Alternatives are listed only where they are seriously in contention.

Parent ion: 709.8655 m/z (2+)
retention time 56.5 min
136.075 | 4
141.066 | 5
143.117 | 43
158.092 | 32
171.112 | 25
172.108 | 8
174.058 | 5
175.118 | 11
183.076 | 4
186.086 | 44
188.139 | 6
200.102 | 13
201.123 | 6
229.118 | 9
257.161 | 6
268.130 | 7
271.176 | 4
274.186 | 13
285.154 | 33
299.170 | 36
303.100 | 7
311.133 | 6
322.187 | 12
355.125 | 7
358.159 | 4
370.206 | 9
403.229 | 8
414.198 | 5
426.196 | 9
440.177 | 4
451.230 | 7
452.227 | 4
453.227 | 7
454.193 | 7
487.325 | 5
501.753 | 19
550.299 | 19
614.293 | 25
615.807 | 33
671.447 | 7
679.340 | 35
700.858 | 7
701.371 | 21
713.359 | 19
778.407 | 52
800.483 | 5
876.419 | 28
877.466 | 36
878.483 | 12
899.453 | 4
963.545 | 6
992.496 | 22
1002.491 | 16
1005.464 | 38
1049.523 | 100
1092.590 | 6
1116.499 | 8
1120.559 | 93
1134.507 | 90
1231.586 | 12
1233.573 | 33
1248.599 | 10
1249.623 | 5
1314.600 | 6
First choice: GLQAGDVVEFEVR (confident)
PTMs: none
Elemental formula: C62H99N17O21
Monoisotopic mass: 1417.7201 Da
Matched intensity: 50%
Bond coverage: 10 of 12
Fragment assignments: 143.117 = a2; 158.092 = y1-NH3; 171.112 = b2; 172.108 = internal QA-CO; 175.118 = y1; 200.102 = internal QA; 201.123 = internal VE-CO; 229.118 = internal VE; 257.161 = y2-NH3; 271.176 = a3; 274.186 = y2; 299.170 = b3; 370.206 = b4; 403.229 = y3; 550.299 = y4; 615.807 = y11-H2O++; 679.340 = y5; 700.858 = precursor-H2O++; 778.407 = y6; 992.496 = y8; 1049.523 = y9; 1120.559 = y10; 1231.586 = y11-NH3

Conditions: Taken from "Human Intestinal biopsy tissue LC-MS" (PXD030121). This one is from Homo sapiens. Recorded for this sample: material: colon biopsy tissue; clinical group: severe ulcerative colitis; treatment: none (no infliximab history). The protease used was trypsin. The instrument in this experiment was Orbitrap Exploris 480; ions were fragmented by HCD.